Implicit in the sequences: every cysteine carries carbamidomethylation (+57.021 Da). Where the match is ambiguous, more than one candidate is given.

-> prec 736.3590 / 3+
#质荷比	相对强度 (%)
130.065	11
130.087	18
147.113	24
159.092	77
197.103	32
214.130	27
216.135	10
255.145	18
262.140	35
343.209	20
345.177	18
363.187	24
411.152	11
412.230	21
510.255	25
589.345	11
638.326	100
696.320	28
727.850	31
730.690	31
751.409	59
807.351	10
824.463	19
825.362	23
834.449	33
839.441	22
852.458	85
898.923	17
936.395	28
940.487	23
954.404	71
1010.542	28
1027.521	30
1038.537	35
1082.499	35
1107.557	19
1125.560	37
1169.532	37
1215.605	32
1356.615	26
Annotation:
130.09: y1-NH3
147.11: y1
159.09: W immonium
197.10: b2-NH3
214.13: b2
216.14: int SK
255.15: b5++
262.14: y2
345.18: y3-H2O
363.19: y3
412.23: b4
510.26: y4
638.33: b6
696.32: y6
730.69: precursor-NH3+++
751.41: b7
807.35: y7-H2O
824.46: a8
825.36: y7
834.45: b8-H2O
852.46: b8
936.40: y8-H2O
954.40: y8
1010.54: a9
1038.54: b9
1082.50: y9
1107.56: b10-H2O
1125.56: b10
1169.53: y10
Top hit: GRPTPEITWSKEEGEFTDK (firm, 99%)
Mods: none
Formula: C97H147N25O34
Backbone bonds with an ion: 15 of 18
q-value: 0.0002
Protein: Titin (Ttn, A2ASS6)
Taxon: Mus musculus
Precursor neutral mass: 2206.055 Da

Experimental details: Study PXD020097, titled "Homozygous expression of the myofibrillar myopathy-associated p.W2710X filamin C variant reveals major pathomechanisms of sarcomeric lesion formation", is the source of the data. The sample is from Mus musculus. The sample: material: soleus muscle fiber sarcoplasm, laser-microdissected; extract: tryptic digest. Digested with trypsin. The data come from Q Exactive.